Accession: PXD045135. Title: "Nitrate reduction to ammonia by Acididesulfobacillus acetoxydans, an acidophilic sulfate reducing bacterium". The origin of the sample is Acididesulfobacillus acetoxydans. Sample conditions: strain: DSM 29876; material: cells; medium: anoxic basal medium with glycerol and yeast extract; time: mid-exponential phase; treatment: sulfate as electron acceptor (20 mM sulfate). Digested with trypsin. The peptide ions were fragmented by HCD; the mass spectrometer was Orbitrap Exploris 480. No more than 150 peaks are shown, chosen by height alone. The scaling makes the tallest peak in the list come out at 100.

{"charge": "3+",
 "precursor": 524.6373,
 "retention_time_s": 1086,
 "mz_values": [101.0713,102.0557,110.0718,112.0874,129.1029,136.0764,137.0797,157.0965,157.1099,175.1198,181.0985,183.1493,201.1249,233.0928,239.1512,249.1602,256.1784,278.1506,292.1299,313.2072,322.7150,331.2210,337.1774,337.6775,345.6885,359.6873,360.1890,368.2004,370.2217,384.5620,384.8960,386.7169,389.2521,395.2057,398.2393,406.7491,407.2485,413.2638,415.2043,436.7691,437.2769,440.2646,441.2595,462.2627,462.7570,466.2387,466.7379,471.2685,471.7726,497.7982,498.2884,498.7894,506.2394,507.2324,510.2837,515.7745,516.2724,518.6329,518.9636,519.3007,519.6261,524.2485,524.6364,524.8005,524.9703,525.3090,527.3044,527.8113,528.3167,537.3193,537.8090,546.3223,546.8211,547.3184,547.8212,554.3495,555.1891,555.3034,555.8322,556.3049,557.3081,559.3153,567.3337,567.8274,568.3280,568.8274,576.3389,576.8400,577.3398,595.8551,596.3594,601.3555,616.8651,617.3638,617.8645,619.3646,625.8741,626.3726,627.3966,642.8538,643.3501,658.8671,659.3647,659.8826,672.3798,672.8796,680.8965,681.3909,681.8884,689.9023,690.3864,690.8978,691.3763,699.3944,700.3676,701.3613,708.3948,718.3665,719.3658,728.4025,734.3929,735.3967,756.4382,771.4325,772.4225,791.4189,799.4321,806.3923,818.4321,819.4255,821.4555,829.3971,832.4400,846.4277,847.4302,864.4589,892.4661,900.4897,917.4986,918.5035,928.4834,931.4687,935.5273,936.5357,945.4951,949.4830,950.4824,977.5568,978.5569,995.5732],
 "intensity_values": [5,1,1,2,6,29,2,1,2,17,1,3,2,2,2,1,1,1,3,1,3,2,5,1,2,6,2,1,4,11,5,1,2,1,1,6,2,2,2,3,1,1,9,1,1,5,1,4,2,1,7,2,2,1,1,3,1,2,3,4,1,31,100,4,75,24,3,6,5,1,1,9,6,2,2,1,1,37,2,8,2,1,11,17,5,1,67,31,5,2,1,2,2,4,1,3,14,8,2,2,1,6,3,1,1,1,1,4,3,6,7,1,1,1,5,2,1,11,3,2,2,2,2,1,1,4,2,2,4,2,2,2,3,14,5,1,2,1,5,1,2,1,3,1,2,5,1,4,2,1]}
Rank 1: VRDLSEVEVTRLR
Assignment confidence: fairly confident
Error: +7.0 ppm
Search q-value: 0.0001
Organism: Acididesulfobacillus acetoxydans
Measured neutral mass: 1570.890 Da
Residues whose order the peaks leave open: V1-R2, L4-E6, V9-R11
Interpreted peaks: 524.6364 [p+++] | 524.9703 [p+++ 13C] | 525.3090 [p+++ 13C2] | 175.1198 [y1+] | 690.3864 [b12-H2O++] | 658.8671 [y11++] | 700.3676 [b6+] | 519.3007 [p-NH3+++ 13C] | 518.9636 [p-NH3+++] | 322.7150 [y5++] | 659.3647 [y11++ 13C] | 436.7691 [y7++] | 928.4834 [b8+] | 518.6329 [p-H2O+++] | 627.3966 [y5-NH3+] | 728.4025 [y12-NH3++] | 157.1099 [y1-H2O+] | 601.3555 [y10++] | 756.4382 [y6-NH3+] | 642.8538 [b11++] | 112.0874 [imm(R-NH3)] | 799.4321 [b7+] | 239.1512 [b2-NH3+] | 256.1784 [b2+] | 699.3944 [b12++] | 900.4897 [a8+] | 102.0557 [imm(E)] | 643.3501 [b11++ 13C]
Likely interfering peptide: RVGGANYQVPIEVRPERR (4+), giving 331.2210 [y2+] | 370.2217 [b4+] | 441.2595 [b5+] | 555.3034 [b6+] | 718.3665 [b7+] | 846.4277 [b8+] | 945.4951 [b9+]